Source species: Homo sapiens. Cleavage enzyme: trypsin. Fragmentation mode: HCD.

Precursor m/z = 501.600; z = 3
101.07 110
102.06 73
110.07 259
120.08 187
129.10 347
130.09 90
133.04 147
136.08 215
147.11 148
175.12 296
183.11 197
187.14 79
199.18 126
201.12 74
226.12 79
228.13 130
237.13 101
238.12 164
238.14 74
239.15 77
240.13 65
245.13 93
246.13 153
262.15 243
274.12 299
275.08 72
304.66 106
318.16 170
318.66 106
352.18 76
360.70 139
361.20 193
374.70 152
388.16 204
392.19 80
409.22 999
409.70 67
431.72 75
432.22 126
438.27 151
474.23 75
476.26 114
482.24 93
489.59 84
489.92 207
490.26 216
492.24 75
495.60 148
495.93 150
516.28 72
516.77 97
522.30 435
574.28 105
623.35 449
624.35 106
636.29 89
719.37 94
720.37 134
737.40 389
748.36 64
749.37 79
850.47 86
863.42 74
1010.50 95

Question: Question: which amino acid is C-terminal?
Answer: Arginine (R)

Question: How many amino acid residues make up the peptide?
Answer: Its length is 12 residues.

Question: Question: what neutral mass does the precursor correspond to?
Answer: First m/z − 1.00728, then × 3: 1501.778 Da.

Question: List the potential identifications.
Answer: QKVHC(cam)LNTLFSR, 0.90

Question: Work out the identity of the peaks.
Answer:
y1: 175.12
y2: 262.15
y3: 409.22
y4: 522.30
y5: 623.35
y6: 737.40
y7: 850.47
y8: 1010.50
y9²⁺: 574.28
y2-NH3: 245.13
y3-NH3: 392.19
y6-NH3: 720.37
b2-H2O: 239.15
b2-NH3: 240.13
b2-H2O²⁺: 120.08
b4-NH3: 476.26
b4-H2O²⁺: 238.14
b5-NH3: 636.29
b5-H2O²⁺: 318.16
b6-NH3: 749.37
b6-H2O²⁺: 374.70
b7-NH3: 863.42
b7-H2O²⁺: 431.72
b7-NH3²⁺: 432.22
b8-H2O²⁺: 482.24
a1: 101.07
precursor-H2O³⁺: 495.60
precursor-NH3³⁺: 495.93
internal LN: 228.13
internal VH: 237.13
internal C(cam)L-CO: 246.13
internal C(cam)L: 274.12
internal C(cam)LN: 388.16
immonium H: 110.07
immonium C(cam): 133.04

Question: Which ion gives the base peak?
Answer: Ion y3 is the peak at m/z 409.22: the last 3 residues (FSR), charge 1+.

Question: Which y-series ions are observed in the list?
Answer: y1, y2, y3, y4, y5, y6, y7, y8 and y9.

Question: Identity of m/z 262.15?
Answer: It is y2 at m/z 262.15: the last 2 residues (SR), charge 1+.